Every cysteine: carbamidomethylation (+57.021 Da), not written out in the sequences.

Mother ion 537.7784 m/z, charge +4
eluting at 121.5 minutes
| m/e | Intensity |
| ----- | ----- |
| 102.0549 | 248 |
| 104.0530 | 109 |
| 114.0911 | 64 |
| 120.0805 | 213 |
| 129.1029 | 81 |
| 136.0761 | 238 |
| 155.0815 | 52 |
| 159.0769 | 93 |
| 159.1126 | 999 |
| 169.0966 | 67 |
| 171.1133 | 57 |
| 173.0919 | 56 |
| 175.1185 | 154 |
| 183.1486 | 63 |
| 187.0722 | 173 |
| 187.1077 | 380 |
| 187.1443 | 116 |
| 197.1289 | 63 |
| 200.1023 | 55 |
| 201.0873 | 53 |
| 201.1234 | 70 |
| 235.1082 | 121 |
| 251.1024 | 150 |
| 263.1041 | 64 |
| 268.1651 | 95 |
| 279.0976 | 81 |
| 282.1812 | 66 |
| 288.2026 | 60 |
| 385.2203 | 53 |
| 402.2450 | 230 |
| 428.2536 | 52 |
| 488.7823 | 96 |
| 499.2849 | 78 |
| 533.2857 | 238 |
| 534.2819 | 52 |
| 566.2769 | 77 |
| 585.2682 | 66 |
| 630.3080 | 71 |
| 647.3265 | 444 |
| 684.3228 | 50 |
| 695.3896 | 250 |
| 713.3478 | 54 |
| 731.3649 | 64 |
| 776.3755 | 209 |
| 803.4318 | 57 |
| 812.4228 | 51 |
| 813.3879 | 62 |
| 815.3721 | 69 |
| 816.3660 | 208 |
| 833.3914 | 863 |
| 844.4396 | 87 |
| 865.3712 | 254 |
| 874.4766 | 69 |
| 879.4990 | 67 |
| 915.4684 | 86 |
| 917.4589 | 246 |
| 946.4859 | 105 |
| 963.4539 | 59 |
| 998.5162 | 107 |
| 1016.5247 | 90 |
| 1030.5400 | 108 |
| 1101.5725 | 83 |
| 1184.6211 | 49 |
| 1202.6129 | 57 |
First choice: SVSDTIKDAIATIGENMNLR
Match confidence: confident, 99%
Elemental formula: C89H154N26O33S
Monoisotopic mass: 2147.0892 Da
Precursor mass error: -2.2 ppm
Bonds covered: 11 of 19
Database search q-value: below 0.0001
Measured neutral mass: 2147.084 Da
Order not fixed by the main ion series: S1-V2, S3-A9, T12-I13
Fragment annotation:
immonium E	102.0549
immonium M	104.0530
AT-H2O internal	155.0815
DA-CO internal	159.0769
a2	159.1126
b2-H2O	169.0966
IG internal	171.1133
AT internal	173.0919
y1	175.1185
DA internal	187.0722
b2	187.1077
y2	288.2026
y3-NH3	385.2203
y3	402.2450
y4	533.2857
y5-NH3	630.3080
y5	647.3265
y6	776.3755
y7-NH3	816.3660
y7	833.3914
b9	917.4589
b10	1030.5400
b11	1101.5725
b12-H2O	1184.6211

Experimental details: Protease: trypsin. Precursors were fragmented using HCD; instrument: Orbitrap Exploris 480.